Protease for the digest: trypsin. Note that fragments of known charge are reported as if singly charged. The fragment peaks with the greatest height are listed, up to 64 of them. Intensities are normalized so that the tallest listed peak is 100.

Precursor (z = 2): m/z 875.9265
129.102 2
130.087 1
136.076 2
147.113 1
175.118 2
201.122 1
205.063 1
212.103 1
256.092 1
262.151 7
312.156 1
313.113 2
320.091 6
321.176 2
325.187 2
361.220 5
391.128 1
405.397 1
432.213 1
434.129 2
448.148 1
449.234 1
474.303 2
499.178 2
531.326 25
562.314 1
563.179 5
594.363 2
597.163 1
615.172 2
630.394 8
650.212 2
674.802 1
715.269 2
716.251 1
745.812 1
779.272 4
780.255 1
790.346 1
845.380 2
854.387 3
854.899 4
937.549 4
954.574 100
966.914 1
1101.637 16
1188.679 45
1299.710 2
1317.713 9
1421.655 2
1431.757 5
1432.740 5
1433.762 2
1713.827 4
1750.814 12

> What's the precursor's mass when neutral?
First m/z − 1.00728, then × 2: 1749.838 Da.

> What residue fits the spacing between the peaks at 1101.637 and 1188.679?
The match is serine (S): gap 87.042, residue mass 87.032.

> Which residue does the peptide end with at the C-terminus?
The residue is arginine (R).

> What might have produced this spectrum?
DGM(ox)NESFPNLVGLVSR
Match confidence: firm

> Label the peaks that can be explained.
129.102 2 unassigned
130.087 1 unassigned
136.076 2 unassigned
147.113 1 unassigned
175.118 2 y_1
201.122 1 unassigned
205.063 1 internal GM(ox)
212.103 1 internal PN
256.092 1 b_3-CH4SO
262.151 7 y_2
312.156 1 unassigned
313.113 2 unassigned
320.091 6 b_3
321.176 2 unassigned
325.187 2 internal PNL
361.220 5 y_3
391.128 1 internal M(ox)NE
405.397 1 unassigned
432.213 1 unassigned
434.129 2 b_4
448.148 1 internal GM(ox)NE
449.234 1 unassigned
474.303 2 y_4
499.178 2 b_5-CH4SO
531.326 25 y_5
562.314 1 unassigned
563.179 5 b_5
594.363 2 internal PNLVGL
597.163 1 unassigned
615.172 2 unassigned
630.394 8 y_6
650.212 2 b_6
674.802 1 unassigned
715.269 2 unassigned
716.251 1 unassigned
745.812 1 unassigned
779.272 4 b_7-H2O
780.255 1 b_7-NH3
790.346 1 unassigned
845.380 2 unassigned
854.387 3 unassigned
854.899 4 unassigned
937.549 4 y_9-NH3
954.574 100 y_9
966.914 1 unassigned
1101.637 16 y_10
1188.679 45 y_11
1299.710 2 y_12-H2O
1317.713 9 y_12
1421.655 2 unassigned
1431.757 5 y_13
1432.740 5 unassigned
1433.762 2 unassigned
1713.827 4 unassigned
1750.814 12 unassigned

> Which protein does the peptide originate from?
Failed axon connections (LOC113495770, A0A7E5VQC0, Trichoplusia ni), residues 284 to 299.